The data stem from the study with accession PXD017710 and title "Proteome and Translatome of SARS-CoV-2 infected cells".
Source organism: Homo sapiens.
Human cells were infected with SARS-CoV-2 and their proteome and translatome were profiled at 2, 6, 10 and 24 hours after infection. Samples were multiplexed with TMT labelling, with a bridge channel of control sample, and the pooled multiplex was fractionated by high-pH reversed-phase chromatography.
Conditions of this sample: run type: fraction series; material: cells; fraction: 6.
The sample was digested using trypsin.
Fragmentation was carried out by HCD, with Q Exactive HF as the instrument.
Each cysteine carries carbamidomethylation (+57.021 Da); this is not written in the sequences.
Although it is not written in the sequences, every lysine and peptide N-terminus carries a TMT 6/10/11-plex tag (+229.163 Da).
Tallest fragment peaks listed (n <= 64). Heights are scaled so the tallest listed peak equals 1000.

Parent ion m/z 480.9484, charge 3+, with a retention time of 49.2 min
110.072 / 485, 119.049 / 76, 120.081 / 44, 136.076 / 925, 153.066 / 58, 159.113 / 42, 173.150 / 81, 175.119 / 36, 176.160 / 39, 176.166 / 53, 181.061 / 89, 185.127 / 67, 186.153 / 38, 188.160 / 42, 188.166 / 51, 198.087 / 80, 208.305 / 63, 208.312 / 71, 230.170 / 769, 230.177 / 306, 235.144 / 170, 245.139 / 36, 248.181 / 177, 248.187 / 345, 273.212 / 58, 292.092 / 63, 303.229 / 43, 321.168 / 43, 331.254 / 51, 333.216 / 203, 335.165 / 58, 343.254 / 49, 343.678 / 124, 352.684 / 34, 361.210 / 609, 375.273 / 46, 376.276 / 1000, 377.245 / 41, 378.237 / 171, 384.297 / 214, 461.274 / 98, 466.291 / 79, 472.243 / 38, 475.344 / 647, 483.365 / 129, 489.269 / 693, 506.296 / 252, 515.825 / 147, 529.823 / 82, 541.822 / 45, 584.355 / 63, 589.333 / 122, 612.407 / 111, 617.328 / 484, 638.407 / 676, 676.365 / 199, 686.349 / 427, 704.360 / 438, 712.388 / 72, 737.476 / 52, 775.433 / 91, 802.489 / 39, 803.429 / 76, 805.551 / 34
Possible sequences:
  MQQSVYVK	confident
Formula: C59[13C]8H111N13[15N]2O17S
Share of listed intensity explained: 63%
Bonds covered: 7 of 7
Source protein: Kinectin (KTN1, Q86UP2)
Residues: 671-678
Organism: Homo sapiens
Order not fixed by the main ion series: none
Fragment annotation:
110.072 / 485 = none, 119.049 / 76 = none, 120.081 / 44 = none, 136.076 / 925 = imm. Y, 153.066 / 58 = none, 159.113 / 42 = none, 173.150 / 81 = none, 175.119 / 36 = none, 176.160 / 39 = none, 176.166 / 53 = none, 181.061 / 89 = none, 185.127 / 67 = none, 186.153 / 38 = none, 188.160 / 42 = none, 188.166 / 51 = none, 198.087 / 80 = none, 208.305 / 63 = none, 208.312 / 71 = none, 230.170 / 769 = tag ion, 230.177 / 306 = none, 235.144 / 170 = none, 245.139 / 36 = none, 248.181 / 177 = none, 248.187 / 345 = none, 273.212 / 58 = none, 292.092 / 63 = none, 303.229 / 43 = none, 321.168 / 43 = none, 331.254 / 51 = none, 333.216 / 203 = a1, 335.165 / 58 = none, 343.254 / 49 = none, 343.678 / 124 = none, 352.684 / 34 = none, 361.210 / 609 = b1, 375.273 / 46 = none, 376.276 / 1000 = y1, 377.245 / 41 = none, 378.237 / 171 = none, 384.297 / 214 = none, 461.274 / 98 = a2, 466.291 / 79 = none, 472.243 / 38 = b2-NH3, 475.344 / 647 = y2, 483.365 / 129 = none, 489.269 / 693 = b2, 506.296 / 252 = none, 515.825 / 147 = none, 529.823 / 82 = none, 541.822 / 45 = none, 584.355 / 63 = none, 589.333 / 122 = a3, 612.407 / 111 = none, 617.328 / 484 = b3, 638.407 / 676 = y3, 676.365 / 199 = a4, 686.349 / 427 = b4-H2O, 704.360 / 438 = b4, 712.388 / 72 = none, 737.476 / 52 = y4, 775.433 / 91 = a5, 802.489 / 39 = none, 803.429 / 76 = b5, 805.551 / 34 = none